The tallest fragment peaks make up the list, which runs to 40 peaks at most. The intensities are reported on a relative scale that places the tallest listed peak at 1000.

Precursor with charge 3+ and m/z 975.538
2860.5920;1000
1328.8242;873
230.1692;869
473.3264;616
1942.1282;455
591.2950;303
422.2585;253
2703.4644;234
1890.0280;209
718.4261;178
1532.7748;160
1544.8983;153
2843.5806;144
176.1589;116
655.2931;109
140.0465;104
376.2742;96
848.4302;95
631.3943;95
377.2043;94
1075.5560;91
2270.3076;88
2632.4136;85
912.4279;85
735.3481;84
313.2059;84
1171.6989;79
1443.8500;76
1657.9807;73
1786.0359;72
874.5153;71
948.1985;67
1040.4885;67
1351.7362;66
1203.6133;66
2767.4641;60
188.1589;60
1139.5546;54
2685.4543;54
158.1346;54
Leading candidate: [+229.1629]-M[+15.9949]YDSGIQVQITDK[+229.1629]PGVSGTPK[+229.1629]
Confidence: 98%
Modifications: a TMT 6/10/11-plex tag on the N-terminus, oxidation on M1, a TMT 6/10/11-plex tag on K13 and a TMT 6/10/11-plex tag on K21
Explained intensity: 62%
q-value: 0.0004
Taxon: Nematostella vectensis
Residues whose order the peaks leave open: Y2-D3, S4-I6, K13-P14, G15-V16, G18-T19
Peak annotations:
376.27: y1
473.33: y2
631.39: y4
718.43: y5
874.52: y7
1328.82: y9
1443.85: y10
1544.90: y11
1657.98: y12
1786.04: y13
2270.31: y18
377.20: b1
655.29: b3
912.43: b6
1040.49: b7
1139.55: b8
591.30: b3-64
735.35: b5-64
848.43: b6-64
1075.56: b8-64
1203.61: b9-64
1532.77: b12-64
1890.03: b13-64
230.17: intact tag

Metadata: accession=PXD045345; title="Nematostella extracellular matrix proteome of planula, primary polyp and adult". The sample under study is from Nematostella vectensis. Experimental condition: material: decellularized mesoglea (extracellular matrix). Protein digestion was performed with trypsin. Mass spectrometer: Q Exactive.